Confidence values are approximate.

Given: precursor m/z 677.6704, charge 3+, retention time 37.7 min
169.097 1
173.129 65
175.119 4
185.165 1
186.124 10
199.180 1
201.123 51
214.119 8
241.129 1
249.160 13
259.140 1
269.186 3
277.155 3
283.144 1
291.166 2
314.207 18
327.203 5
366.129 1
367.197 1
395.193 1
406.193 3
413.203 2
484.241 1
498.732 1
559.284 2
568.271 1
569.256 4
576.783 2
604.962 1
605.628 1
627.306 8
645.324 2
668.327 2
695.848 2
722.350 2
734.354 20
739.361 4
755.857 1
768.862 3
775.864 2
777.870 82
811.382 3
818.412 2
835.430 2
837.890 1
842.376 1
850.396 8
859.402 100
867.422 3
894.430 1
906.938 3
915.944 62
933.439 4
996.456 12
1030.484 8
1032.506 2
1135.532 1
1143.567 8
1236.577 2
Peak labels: 175.119 y(1) +R, 842.376 y(7), 996.456 y(9) +PG, 498.732 y(9) 2+, 576.783 y(10) 2+ +R, 627.306 y(11) 2+ +T, 734.354 y(13) 2+ +DV, 777.870 y(14) 2+ +S, 859.402 y(15) 2+ +Y, 915.944 y(16) 2+ +L, 201.123 b(2) +SL, 314.207 b(3) +L, 259.140 y(2)-NH3, 1135.532 y(10)-NH3, 568.271 y(10)-NH3 2+, 1236.577 y(11)-NH3, 668.327 y(12)-NH3 2+, 768.862 y(14)-H2O 2+, 850.396 y(15)-H2O 2+, 906.938 y(16)-H2O 2+, 173.129 a(2), 249.160 int LY-CO, 277.155 int LY, 366.129 int YSD
Assignment: SLLYSDVTRPGGNMYTTR
Conf.: 99%
Elemental formula: C87H139N25O29S
Precursor error: +0.1 ppm
Matched intensity: 83%
Neutral mass: 2029.989 Da
Order not fixed by the main ion series: S1-L2, D6-V7, P10-G11, G12-T17

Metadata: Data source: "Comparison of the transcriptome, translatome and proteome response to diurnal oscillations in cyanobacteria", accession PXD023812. The sample is from Synechocystis sp. PCC 6803 substr. GT-I. Experimental condition: strain: PCC 6803 substrain GT-I; material: cells; medium: BG-11; setting: turbidostat photobioreactor, artificial day-night light regime, 7% CO2. The sample was digested using trypsin. MS2 spectra: HCD, acquired on Q Exactive HF.